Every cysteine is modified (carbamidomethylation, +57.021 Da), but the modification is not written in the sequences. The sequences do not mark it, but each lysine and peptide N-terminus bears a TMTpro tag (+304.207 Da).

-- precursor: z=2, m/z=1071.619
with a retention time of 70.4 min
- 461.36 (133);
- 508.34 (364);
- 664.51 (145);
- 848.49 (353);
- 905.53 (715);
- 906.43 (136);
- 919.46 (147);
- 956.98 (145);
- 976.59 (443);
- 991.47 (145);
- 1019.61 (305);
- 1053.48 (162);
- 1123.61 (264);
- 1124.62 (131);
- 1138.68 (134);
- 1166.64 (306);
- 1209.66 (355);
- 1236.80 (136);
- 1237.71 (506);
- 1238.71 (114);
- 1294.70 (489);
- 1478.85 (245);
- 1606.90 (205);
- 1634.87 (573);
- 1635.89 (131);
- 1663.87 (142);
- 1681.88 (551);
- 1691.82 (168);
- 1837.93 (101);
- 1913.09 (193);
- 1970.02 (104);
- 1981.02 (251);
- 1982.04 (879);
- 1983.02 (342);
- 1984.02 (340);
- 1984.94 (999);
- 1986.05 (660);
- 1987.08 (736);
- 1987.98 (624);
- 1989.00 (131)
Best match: RPGGSFIFAGPSGVGK [high]
PTMs: only the fixed ones
Molecular formula: C86[13C]14H158N22[15N]4O25
Calculated monoisotopic mass: 2141.2243 Da
Observed mass: 2141.223 Da
Residues whose order the peaks leave open: P2-F6, P11-S12, G13-V14
Matched peaks: 461.36 b1, 508.34 y2, 664.51 y4, 848.49 y6, 905.53 y7, 976.59 y8, 991.47 a7, 1019.61 b7, 1123.61 y9, 1124.62 y9 M+1, 1138.68 a8, 1166.64 b8, 1236.80 y10, 1237.71 b9, 1238.71 b9 M+1, 1294.70 b10, 1478.85 b12, 1606.90 a14, 1634.87 b14, 1635.89 b14 M+1, 1663.87 y15-H2O or a15, 1681.88 y15, 1691.82 b15

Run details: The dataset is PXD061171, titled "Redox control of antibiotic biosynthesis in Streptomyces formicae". Material from Streptomyces formicae was analysed. Sample conditions: material: whole-cell biomass; medium: SFM agar; time: 5 days growth. Cleaved with trypsin. Spectra were recorded on Orbitrap Eclipse using CID fragmentation. Fragment m/z values are accurate only to about 0.5.